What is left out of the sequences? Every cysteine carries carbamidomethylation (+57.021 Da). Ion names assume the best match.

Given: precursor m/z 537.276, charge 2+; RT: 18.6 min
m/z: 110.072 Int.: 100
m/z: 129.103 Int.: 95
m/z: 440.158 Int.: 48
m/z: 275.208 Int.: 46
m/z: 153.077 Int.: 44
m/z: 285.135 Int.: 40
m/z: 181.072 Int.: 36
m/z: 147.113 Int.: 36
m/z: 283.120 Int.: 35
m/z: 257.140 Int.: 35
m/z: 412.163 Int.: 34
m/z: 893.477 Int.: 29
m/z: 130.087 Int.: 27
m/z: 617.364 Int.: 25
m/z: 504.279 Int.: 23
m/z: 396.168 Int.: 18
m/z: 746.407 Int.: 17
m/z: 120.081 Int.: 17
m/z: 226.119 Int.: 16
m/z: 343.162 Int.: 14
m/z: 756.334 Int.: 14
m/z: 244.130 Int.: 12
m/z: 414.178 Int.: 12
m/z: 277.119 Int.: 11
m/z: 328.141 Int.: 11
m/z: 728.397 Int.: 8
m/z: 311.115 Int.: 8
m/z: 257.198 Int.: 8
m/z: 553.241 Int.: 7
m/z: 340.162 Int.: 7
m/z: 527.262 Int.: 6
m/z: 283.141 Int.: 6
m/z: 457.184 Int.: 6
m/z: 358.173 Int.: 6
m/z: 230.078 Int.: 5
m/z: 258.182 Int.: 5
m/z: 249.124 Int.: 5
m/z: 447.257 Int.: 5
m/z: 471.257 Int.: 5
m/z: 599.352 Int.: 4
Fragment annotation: 147.113 (y1), 275.208 (y2), 447.257 (y4), 504.279 (y5), 617.364 (y6), 746.407 (y7), 893.477 (y8), 181.072 (b1), 328.141 (b2), 457.184 (b3), 129.103 (y1-H2O), 130.087 (y1-NH3), 257.198 (y2-H2O), 258.182 (y2-NH3), 244.130 (y5-NH3++), 599.352 (y6-H2O), 728.397 (y7-H2O), 153.077 (a1), 230.078 (GGD internal), 249.124 (FE-CO internal), 277.119 (FE internal), 343.162 (LGGD internal), 358.173 (GGDK internal), 110.072 (immonium H), 120.081 (immonium F)
What it could be:
- [+43.0058]-HFELGGDKK | near certain, 99%
Residues the ladder does not order: G6-D7

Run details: The sample was sourced from Homo sapiens. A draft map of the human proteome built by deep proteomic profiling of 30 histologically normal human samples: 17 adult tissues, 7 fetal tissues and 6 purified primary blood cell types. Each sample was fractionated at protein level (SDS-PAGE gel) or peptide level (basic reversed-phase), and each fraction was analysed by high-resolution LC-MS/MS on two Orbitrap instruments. Sample conditions: clinical group: histologically normal; time: adult; material: CD4+ T cells; extract: basic reversed-phase peptide fractionation; method: basic reversed-phase fractionation, LTQ Orbitrap Velos; fraction: 19. The sample was digested using trypsin. For these spectra the fragmentation method was HCD.